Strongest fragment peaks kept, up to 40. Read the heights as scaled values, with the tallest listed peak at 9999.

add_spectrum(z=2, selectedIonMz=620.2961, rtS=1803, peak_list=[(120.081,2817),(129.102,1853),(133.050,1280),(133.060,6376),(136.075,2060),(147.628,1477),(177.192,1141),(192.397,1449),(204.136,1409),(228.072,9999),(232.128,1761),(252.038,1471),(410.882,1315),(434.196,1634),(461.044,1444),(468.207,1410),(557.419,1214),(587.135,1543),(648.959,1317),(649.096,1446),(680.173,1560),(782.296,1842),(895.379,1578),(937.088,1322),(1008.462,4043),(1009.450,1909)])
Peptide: DPSEEHSLLVN (prob. 90%)
Modifications: none; Bond coverage: 4 of 10; Source protein: Mucolipin-1 (MCOLN1, Q9GZU1); Residues: 570-580; Species: Homo sapiens; Precursor neutral mass: 1238.578 Da
Ion assignments: y1+ = 133.060 | y2+ = 232.128 | b7+ = 782.296 | b8+ = 895.379 | b9+ = 1008.462

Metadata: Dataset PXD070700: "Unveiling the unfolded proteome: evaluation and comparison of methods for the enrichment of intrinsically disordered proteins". The sample analysed here came from Homo sapiens. Conditions of this sample: strain: MDA-MB-231; material: cells; health: breast adenocarcinoma; medium: DMEM with 10% fetal bovine serum; extract: perchloric acid extraction (5%). Peptides were generated by digestion with trypsin. MS instrument: Orbitrap Exploris 240 | fragmentation: HCD.